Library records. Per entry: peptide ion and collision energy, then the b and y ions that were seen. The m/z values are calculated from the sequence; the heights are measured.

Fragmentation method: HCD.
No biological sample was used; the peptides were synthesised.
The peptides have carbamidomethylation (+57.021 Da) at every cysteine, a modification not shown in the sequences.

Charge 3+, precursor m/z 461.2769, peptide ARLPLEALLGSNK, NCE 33
- (864.53, 35) <b8>
- (831.46, 5) <y8>
- (751.45, 91) <b7>
- (702.41, 17) <y7>
- (680.41, 71) <b6>
- (631.38, 22) <y6>
- (551.37, 37) <b5>
- (518.29, 84) <y5>
- (438.28, 3) <b4>
- (432.77, 3) <b8^2>
- (405.21, 100) <y4>
- (376.23, 18) <b7^2>
- (348.19, 15) <y3>
- (341.23, 33) <b3>
- (340.71, 8) <b6^2>
- (316.19, 2) <y6^2>
- (276.19, 2) <b5^2>
- (261.16, 17) <y2>
- (259.65, 5) <y5^2>
- (228.15, 6) <b2>
- (219.64, 6) <b4^2>
- (147.11, 8) <y1>

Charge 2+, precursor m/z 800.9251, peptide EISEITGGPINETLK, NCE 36
- (1358.72, 14) <y13>
- (1271.68, 4) <y12>
- (1142.64, 25) <y11>
- (1029.56, 100) <y10>
- (928.51, 76) <y9>
- (871.49, 35) <y8>
- (814.47, 34) <y7>
- (717.41, 3) <y6>
- (636.35, 2) <y12^2>
- (604.33, 47) <y5>
- (572.29, 3) <b5>
- (490.29, 22) <y4>
- (459.21, 29) <b4>
- (407.74, 4) <y7^2>
- (361.24, 20) <y3>
- (330.17, 40) <b3>
- (260.20, 10) <y2>
- (243.13, 56) <b2>
- (147.11, 14) <y1>

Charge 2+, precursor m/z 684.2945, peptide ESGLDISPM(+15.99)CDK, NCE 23
- (1151.51, 8) <y10>
- (1094.49, 3) <y9>
- (981.40, 45) <y8>
- (866.37, 25) <y7>
- (753.29, 100) <y6>
- (702.33, 7) <b7>
- (666.26, 50) <y5>
- (619.77, 3) <y11^2>
- (615.30, 14) <b6>
- (576.26, 6) <y10^2>
- (569.21, 2) <y4>
- (547.75, 1) <y9^2>
- (502.21, 12) <b5>
- (491.20, 1) <y8^2>
- (422.17, 4) <y3>
- (387.19, 7) <b4>
- (274.10, 8) <b3>
- (262.14, 2) <y2>
- (217.08, 4) <b2>
- (147.11, 1) <y1>

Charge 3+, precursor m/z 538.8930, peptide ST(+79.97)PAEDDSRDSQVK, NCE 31
- (1249.57, 3) <y11>
- (1178.53, 4) <y10>
- (1049.49, 3) <y9>
- (819.43, 4) <y7>
- (673.81, 100) <y12^2>
- (625.29, 63) <y11^2>
- (589.77, 27) <y10^2>
- (525.25, 7) <y9^2>
- (467.73, 10) <y8^2>
- (461.27, 9) <y4>
- (410.22, 94) <y7^2>
- (269.05, 13) <b2>
- (246.18, 9) <y2>
- (147.11, 15) <y1>

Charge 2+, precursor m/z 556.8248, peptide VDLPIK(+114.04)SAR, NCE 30
- (1013.57, 8) <y8>
- (898.55, 9) <y7>
- (785.46, 100) <y6>
- (688.41, 13) <y5>
- (575.33, 15) <y4>
- (507.29, 1) <y8^2>
- (449.78, 30) <y7^2>
- (425.24, 2) <b4>
- (393.24, 100) <y6^2>
- (344.71, 1) <y5^2>
- (333.19, 9) <y3>
- (328.19, 5) <b3>
- (246.16, 2) <y2>
- (215.10, 24) <b2>
- (175.12, 3) <y1>